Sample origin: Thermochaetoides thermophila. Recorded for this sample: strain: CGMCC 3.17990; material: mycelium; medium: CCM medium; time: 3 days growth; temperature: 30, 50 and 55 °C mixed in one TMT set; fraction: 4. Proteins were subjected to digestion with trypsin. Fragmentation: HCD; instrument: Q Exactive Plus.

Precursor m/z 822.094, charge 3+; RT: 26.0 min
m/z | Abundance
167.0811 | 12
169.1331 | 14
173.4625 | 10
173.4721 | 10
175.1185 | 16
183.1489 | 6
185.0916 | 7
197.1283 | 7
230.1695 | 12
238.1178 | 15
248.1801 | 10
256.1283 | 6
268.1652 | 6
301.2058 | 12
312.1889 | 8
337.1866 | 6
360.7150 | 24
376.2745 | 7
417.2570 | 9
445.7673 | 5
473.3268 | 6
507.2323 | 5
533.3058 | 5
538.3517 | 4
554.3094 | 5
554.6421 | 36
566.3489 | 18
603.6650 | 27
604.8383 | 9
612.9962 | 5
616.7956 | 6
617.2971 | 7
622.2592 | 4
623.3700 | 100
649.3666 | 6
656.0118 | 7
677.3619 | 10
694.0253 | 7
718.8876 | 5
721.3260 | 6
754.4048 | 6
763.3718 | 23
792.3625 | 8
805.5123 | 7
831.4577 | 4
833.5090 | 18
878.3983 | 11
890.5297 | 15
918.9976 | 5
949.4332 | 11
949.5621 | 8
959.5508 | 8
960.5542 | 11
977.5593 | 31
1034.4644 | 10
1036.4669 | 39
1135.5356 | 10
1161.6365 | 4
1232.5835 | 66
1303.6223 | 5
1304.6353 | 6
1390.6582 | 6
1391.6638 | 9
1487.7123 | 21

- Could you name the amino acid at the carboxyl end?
  Arginine (R)

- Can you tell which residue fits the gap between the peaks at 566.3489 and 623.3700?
  Peak-to-peak difference 57.0211; matches glycine (G), residue mass 57.0215.

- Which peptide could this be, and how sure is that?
  (tmt)-APPAGPLGSPSAPVSADSSLWDR
Estimated probability: 0.99

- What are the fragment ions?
  175.1185 y_1, 763.3718 y_6, 878.3983 y_7, 949.4332 y_8, 1036.4669 y_9, 1135.5356 y_10, 1232.5835 y_11, 616.7956 y_11^2, 1303.6223 y_12, 1390.6582 y_13, 1487.7123 y_14, 301.2058 b_1, 566.3489 b_4, 623.3700 b_5, 833.5090 b_7, 890.5297 b_8, 977.5593 b_9, 1161.6365 b_11, 959.5508 b_9-18, 538.3517 a_4, 805.5123 a_7, 949.5621 a_9, 167.0811 int SP-18, 169.1331 int PV-28, 185.0916 int SP, 197.1283 int PV, 238.1178 int PSA-18, 256.1283 int PSA, 268.1652 int GPL, 533.3058 int PPAGPL, 230.1695 tag ion, 617.2971 y_11^2 iso1, 1304.6353 y_12 iso1, 1391.6638 y_13 iso1

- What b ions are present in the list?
  b1, b4, b5, b7, b8, b9 and b11.